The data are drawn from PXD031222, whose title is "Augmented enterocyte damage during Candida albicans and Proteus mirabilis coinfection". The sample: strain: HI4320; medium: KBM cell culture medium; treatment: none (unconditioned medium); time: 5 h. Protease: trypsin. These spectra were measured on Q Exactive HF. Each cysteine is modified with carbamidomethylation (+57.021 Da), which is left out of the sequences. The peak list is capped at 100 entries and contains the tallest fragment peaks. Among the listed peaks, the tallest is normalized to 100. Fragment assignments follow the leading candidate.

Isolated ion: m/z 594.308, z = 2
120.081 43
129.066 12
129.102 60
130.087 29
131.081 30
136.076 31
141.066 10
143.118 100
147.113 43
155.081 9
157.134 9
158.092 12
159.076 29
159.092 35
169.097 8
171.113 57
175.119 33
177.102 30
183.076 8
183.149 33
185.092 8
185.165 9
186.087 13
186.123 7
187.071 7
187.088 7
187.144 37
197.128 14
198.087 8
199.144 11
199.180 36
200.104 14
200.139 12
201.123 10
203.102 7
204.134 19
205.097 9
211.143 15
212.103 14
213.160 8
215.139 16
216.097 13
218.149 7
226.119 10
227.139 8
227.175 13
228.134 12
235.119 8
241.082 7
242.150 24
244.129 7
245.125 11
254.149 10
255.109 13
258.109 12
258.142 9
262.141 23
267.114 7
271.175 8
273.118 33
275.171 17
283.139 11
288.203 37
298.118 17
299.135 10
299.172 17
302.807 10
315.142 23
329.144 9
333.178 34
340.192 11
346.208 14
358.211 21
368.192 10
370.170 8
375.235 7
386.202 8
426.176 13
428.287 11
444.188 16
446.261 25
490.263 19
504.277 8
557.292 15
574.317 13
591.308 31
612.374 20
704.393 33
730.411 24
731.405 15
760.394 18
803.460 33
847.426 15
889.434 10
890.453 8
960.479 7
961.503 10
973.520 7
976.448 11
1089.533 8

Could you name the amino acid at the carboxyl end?
Lysine, written K.

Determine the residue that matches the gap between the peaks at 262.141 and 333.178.
The gap equals 71.037 and corresponds to alanine (A), which has a residue mass of 71.037.

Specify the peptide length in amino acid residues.
It contains 10 residues.

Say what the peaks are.
147.113 is y1 +K, 262.141 is y2 +D, 333.178 is y3 +A, 446.261 is y4 +I, 574.317 is y5 +Q, 760.394 is y6 +W, 889.434 is y7 +E, 171.113 is b2 +VA, 299.172 is b3 +Q, 129.102 is y1-H2O, 130.087 is y1-NH3, 244.129 is y2-H2O, 557.292 is y5-NH3, 143.118 is a2, 271.175 is a3, 329.144 is int AQE, 426.176 is int QEW-H2O, 444.188 is int QEW, 159.092 is imm(W)

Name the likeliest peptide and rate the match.
VAQEWQIADK
Confidence: near certain
Probably co-isolated: SAGGIVLTGSAAGK [z=2] - 159.076 is b2, 204.134 is y2, 216.097 is b3, 273.118 is b4, 275.171 is y3, 346.208 is y4, 386.202 is b5, 490.263 is y6, 591.308 is y7, 704.393 is y8, 803.460 is y9